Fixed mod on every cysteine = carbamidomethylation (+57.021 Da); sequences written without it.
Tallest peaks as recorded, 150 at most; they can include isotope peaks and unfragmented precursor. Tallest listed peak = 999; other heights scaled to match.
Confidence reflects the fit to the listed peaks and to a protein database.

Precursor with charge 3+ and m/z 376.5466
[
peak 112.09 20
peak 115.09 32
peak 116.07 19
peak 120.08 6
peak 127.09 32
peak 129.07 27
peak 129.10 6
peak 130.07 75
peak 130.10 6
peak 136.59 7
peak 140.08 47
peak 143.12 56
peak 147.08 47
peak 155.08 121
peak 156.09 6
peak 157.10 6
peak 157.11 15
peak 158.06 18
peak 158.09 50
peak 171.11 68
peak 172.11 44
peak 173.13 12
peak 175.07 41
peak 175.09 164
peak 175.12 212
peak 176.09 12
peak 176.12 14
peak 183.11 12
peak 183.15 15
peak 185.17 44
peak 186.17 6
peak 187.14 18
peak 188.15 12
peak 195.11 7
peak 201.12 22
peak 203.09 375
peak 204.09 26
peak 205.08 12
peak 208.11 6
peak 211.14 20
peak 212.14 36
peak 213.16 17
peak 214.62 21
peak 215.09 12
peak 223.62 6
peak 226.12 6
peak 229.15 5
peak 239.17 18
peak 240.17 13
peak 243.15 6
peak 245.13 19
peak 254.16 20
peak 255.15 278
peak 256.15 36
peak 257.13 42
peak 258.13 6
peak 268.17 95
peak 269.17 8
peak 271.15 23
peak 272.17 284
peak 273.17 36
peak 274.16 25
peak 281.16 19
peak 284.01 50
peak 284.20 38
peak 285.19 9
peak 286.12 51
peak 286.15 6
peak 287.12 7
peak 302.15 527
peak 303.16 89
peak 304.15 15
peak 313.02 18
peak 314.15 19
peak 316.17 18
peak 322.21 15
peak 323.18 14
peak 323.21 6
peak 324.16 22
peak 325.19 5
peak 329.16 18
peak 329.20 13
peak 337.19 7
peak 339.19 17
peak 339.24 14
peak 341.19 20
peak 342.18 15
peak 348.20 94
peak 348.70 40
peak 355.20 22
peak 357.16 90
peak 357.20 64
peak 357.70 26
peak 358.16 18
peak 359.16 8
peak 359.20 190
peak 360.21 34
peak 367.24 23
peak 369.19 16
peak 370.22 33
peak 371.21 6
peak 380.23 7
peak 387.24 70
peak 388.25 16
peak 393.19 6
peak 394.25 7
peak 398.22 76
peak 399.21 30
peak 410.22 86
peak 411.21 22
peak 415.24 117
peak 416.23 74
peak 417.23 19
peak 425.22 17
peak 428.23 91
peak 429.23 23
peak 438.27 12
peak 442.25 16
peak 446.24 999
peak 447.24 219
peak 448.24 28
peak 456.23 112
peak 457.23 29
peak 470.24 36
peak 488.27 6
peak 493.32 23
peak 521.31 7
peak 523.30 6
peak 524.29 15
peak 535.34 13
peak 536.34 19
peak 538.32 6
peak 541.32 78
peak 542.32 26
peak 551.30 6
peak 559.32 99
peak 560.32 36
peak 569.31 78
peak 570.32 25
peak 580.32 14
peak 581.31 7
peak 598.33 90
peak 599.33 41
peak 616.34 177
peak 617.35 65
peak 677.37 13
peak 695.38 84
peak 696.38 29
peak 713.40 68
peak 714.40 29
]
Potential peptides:
- MAVLPGLSSPR [99%]
Chemical formula: C49H86N14O14S | Mass error: +1.0 ppm | Explained intensity: 77% | Bond coverage: 9 of 10 | From protein: N-acetylaspartylglutamate synthase A (RIMKLA, Q8IXN7) | Taxon: Homo sapiens
Matched peaks: {"112.09": "immonium R-17", "127.09": "internal PG-28", "136.59": "y2(2+)", "143.12": "internal AV-28", "147.08": "internal SS-28", "155.08": "internal PG", "156.09": "internal PG M+1", "157.11": "y1-18", "158.09": "y1-17", "171.11": "internal AV", "173.13": "internal LS-28", "175.07": "internal SS", "175.09": "a2", "175.12": "y1", "176.09": "a2 M+1", "176.12": "y1 M+1", "183.11": "internal LS-18", "183.15": "internal LP-28", "185.17": "internal VL-28", "186.17": "internal VL-28 M+1", "201.12": "internal LS", "203.09": "b2", "204.09": "b2 M+1", "211.14": "internal LP", "213.16": "internal VL", "214.62": "y4-18(2+)", "223.62": "y4(2+)", "255.15": "y2-17", "256.15": "y2-17 M+1", "268.17": "internal LPG", "269.17": "internal LPG M+1", "272.17": "y2", "273.17": "y2 M+1", "274.16": "a3", "284.20": "internal AVL", "302.15": "b3", "303.16": "b3 M+1", "341.19": "y3-18", "342.18": "y3-17", "348.20": "y7-18(2+)", "348.70": "y7-18(2+) M+1", "355.20": "internal PGLS", "357.20": "y7(2+)", "357.70": "y7(2+) M+1", "359.20": "y3", "360.21": "y3 M+1", "367.24": "internal VLPG", "387.24": "a4", "388.25": "a4 M+1", "415.24": "b4", "428.23": "y4-18", "429.23": "y4-18 M+1", "446.24": "y4", "447.24": "y4 M+1", "448.24": "y4 M+2", "541.32": "y5-18", "542.32": "y5-18 M+1", "551.30": "b6-18", "559.32": "y5", "560.32": "y5 M+1", "569.31": "b6", "570.32": "b6 M+1", "598.33": "y6-18", "599.33": "y6-18 M+1", "616.34": "y6", "617.35": "y6 M+1", "695.38": "y7-18", "696.38": "y7-18 M+1", "713.40": "y7", "714.40": "y7 M+1"}

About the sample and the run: This sample is of Homo sapiens origin. The protease here was trypsin. Fragmentation method: HCD.